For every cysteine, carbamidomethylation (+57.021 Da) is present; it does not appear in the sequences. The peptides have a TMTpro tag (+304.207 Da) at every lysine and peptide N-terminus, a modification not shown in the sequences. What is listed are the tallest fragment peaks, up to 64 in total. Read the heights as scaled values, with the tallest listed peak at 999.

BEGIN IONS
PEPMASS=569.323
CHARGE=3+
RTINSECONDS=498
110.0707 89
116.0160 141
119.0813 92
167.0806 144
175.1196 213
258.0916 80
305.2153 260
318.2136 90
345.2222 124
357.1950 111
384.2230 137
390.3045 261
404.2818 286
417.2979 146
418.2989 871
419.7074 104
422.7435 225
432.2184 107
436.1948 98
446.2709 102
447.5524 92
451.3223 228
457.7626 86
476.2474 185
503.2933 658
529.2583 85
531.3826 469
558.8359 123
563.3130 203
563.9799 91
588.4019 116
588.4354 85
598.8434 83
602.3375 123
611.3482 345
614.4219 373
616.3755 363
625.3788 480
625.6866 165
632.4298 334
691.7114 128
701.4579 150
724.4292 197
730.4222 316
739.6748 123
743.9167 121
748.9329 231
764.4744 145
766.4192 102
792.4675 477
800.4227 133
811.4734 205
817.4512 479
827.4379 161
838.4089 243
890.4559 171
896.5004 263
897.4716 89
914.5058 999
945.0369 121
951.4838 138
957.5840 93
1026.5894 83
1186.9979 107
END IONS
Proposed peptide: ILTCPSNLGTGLR, 99%
Modified residues: only the fixed ones
Share of listed intensity explained: 54%
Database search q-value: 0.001
Order not shown by the fragments: G11-L12
Assignments:
y1 175.1196
int(CP) 258.0916
cleaved tag 305.2153
y3 345.2222
y7-NH3 2+ 357.1950
a1 390.3045
b1 418.2989
y4 446.2709
y9 2+ 457.7626
y5 503.2933
y10-NH3 2+ 529.2583
b2 531.3826
precursor-H2O 3+ 563.3130
b3-H2O 614.4219
y6 616.3755
b3 632.4298
y7 730.4222
b4 792.4675
y8-NH3 800.4227
y8 817.4512
y9-H2O 896.5004
y9-NH3 897.4716
y9 914.5058

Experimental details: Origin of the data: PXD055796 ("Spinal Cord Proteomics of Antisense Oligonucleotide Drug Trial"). The sample was sourced from Homo sapiens. Recorded for this sample: run type: fraction series; material: spinal cord tissue; extract: high-pH reversed-phase peptide fraction; fraction: 23. Enzyme used for proteolysis: trypsin. Mass spectrometer Orbitrap Astral, fragmentation HCD.